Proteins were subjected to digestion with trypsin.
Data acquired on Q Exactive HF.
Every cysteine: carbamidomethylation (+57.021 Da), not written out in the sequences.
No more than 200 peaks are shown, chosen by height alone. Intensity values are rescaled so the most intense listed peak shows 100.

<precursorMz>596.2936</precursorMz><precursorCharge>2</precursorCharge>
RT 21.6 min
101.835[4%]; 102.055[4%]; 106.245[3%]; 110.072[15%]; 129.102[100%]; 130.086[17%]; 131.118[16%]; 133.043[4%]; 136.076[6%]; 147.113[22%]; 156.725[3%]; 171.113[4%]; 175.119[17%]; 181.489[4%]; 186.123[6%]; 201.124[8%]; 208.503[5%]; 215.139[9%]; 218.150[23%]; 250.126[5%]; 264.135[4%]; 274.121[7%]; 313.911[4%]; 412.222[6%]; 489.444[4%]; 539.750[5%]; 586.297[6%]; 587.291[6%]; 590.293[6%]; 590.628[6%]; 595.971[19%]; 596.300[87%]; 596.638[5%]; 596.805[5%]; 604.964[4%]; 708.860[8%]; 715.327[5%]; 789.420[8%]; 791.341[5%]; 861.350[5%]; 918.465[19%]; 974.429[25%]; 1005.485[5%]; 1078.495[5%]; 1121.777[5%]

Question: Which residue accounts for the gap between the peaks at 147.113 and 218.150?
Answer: The match is alanine (A): gap 71.037, residue mass 71.037.

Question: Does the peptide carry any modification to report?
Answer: No modification to report.

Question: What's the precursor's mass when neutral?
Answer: Neutral mass = 2 × (m/z − 1.00728) = 1190.573 Da.

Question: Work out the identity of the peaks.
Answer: 102.055 imm E; 129.102 y1-H2O; 130.086 y1-NH3; 133.043 imm C(cam); 147.113 y1; 201.124 y2-NH3; 218.150 y2; 274.121 b2; 539.750 y9++; 587.291 precursor-H2O++; 789.420 y7; 918.465 y8; 974.429 b8; 1078.495 y9

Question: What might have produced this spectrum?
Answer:
#1 LCESNRVDAK (confidence 0.99)